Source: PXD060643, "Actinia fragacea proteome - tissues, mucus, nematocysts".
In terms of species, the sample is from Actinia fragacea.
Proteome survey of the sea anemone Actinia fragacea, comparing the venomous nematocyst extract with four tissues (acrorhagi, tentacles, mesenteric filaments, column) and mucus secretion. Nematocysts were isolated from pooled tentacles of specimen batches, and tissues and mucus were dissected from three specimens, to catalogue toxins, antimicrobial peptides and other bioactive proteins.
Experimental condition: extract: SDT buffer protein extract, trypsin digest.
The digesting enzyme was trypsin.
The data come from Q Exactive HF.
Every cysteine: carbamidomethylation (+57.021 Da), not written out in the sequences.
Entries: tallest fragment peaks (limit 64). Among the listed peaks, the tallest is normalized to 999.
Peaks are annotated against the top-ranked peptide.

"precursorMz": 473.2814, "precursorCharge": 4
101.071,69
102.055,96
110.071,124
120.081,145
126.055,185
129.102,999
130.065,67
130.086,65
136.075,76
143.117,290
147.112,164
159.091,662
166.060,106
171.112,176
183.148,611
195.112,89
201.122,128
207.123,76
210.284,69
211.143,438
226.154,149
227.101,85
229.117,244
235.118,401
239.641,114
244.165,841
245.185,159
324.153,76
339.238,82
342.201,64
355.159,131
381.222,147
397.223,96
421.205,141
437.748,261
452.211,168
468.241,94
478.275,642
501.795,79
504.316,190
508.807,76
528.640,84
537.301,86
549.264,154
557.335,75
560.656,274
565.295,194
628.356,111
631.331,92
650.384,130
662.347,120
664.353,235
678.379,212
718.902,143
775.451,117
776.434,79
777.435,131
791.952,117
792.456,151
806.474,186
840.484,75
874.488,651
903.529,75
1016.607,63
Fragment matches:
101.071 Q immonium
102.055 E immonium
110.071 H immonium
129.102 y1-H2O
130.086 y1-NH3
147.112 y1
159.091 W immonium
183.148 a2
195.112 internal PP
207.123 internal PH-CO
211.143 b2
226.154 y2-H2O
227.101 internal PE
235.118 internal PH
239.641 y4^2
244.165 y2
324.153 internal PPE
339.238 internal LKP
355.159 internal PEQ
381.222 y3
397.223 internal PLW
421.205 internal PPPE
437.748 y7^2
452.211 internal PPEQ
468.241 internal PEQL
478.275 y4
501.795 y8^2
508.807 b9^2
549.264 internal PPPEQ
557.335 b10^2
560.656 y14^3
565.295 internal PPEQL
631.331 internal PLWPH
662.347 b6
664.353 y5
678.379 internal PPEQLL
777.435 y6
791.952 y13^2
792.456 y13^2+i
840.484 y14^2
874.488 y7
1016.607 b9
Peptide: IPPPEQLLKPLWPHPK - 99%
Modified residues: none
Monoisotopic mass: 1889.0927 Da
Share of listed intensity explained: 77%
Backbone bonds with an ion: 11 of 15
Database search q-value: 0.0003
Stretches of unproven order: I1-P2, P4-Q6